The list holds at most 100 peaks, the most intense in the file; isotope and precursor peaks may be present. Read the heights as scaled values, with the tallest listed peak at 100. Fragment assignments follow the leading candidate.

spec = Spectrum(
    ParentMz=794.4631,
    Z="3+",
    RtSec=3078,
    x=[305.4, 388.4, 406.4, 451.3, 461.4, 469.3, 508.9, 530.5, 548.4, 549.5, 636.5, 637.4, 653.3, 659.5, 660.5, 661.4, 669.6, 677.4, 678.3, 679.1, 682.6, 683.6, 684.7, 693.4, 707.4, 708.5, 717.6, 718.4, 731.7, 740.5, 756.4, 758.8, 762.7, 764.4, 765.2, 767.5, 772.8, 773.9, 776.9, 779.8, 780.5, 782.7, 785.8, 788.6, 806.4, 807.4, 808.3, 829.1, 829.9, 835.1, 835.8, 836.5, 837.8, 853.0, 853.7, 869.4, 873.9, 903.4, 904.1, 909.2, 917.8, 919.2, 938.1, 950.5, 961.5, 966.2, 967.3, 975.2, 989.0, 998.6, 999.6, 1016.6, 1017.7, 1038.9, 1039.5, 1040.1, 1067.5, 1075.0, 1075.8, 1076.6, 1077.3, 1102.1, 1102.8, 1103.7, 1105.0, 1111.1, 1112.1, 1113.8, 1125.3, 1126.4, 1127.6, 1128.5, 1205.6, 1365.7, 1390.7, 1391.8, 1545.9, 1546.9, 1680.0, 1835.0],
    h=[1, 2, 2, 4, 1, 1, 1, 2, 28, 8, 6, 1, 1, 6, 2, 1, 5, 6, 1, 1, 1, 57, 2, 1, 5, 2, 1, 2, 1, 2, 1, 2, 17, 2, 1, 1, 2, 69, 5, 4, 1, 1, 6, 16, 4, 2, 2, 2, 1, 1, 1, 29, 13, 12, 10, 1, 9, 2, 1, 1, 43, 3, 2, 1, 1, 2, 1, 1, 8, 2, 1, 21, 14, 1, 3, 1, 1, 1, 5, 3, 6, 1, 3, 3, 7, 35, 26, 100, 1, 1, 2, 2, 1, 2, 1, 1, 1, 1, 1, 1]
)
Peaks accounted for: 451.3 y1 +K(+304.21), 548.4 y2 +P, 677.4 y3 +E, 806.4 y4 +E, 1016.6 y6 +PL, 773.9 y8^2 +PK(+304.21), 837.8 y9^2 +E, 873.9 y10^2 +A, 938.1 y11^2 +E, 989.0 y12^2 +T, 406.4 b1 +(+304.21)-T, 636.5 b3 +TE, 707.4 b4 +A, 836.5 b5 +E, 683.6 b7^2 +PK(+304.21), 853.0 b10^2 +PLE, 917.8 b11^2 +E, 530.5 y2-H2O, 764.4 y8-H2O^2, 829.1 y9-H2O^2, 549.5 y2+i, 637.4 b3+i, 678.3 y3+i, 708.5 b4+i, 807.4 y4+i, 1017.7 y6+i
Possible sequences:
#1 (+304.21)-TTEAEPK(+304.21)PLEEPK(+304.21) 0.99
Formula: C88[13C]21H180N18[15N]6O33 | Mass error: +0.1 ppm | Intensity explained: 52% | Cleavages seen: 10 of 12 | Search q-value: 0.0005 | From protein: Putative RNA-binding protein 15B (RBM15B, Q8NDT2) | Position in protein: 690-702 | Observed mass: 2380.367 Da

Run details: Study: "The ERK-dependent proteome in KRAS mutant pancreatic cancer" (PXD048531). The sample is from Homo sapiens. The sample: material: cultured cells; health: pancreatic ductal adenocarcinoma (KRAS mutant); extract: total peptides (global proteome); multiplexed conditions: SCH772984 1 uM vs vehicle (DMSO), 1 h and 24 h; fraction: 15. Proteins were proteolysed with trypsin. Acquisition details: instrument Orbitrap Fusion Lumos, fragmentation CID. Fragment masses are of low resolution, good to about 0.5 m/z.